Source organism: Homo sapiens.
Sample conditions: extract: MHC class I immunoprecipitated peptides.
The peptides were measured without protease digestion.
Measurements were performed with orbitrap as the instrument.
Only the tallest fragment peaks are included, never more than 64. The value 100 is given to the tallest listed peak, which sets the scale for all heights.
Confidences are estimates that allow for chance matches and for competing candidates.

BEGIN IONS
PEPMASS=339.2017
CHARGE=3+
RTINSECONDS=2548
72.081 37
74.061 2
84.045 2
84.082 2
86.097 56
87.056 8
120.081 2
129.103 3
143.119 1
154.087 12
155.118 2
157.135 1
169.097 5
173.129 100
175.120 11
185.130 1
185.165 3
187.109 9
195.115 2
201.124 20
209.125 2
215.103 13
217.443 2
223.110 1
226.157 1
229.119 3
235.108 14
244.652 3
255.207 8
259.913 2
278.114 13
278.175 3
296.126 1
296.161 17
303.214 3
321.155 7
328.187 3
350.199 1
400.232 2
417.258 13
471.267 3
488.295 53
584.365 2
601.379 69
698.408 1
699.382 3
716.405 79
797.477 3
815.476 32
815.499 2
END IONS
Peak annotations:
- y1 +R, 175.12
- y2 +K, 303.21
- y3 +N, 417.26
- y4 +A, 488.30
- y4 2+, 244.65
- y5 +I, 601.38
- y6 +D, 716.41
- y7 +V, 815.48
- b2 +SI, 201.12
- y3-NH3, 400.23
- y4-NH3, 471.27
- y6-NH3, 699.38
- a2, 173.13
- int. IA-CO, 157.14
- int. IA, 185.13
- int. VD-CO, 187.11
- int. VD, 215.10
- int. DI, 229.12
- int. IVD, 328.19
- immonium V, 72.08
- immonium K-NH3, 84.08
- immonium L/I, 86.10
- immonium N, 87.06
Possible identities:
* SIVDIANKR: almost certain
Modified residues: none; Molecular formula: C43H78N14O14; Theoretical neutral mass: 1014.5822 Da; Bond coverage: 7 of 8; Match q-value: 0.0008; Protein match: Golgin subfamily B member 1 (GOLGB1, Q14789); Residues: 528-536; Protein's organism: Homo sapiens; Precursor neutral mass: 1014.583 Da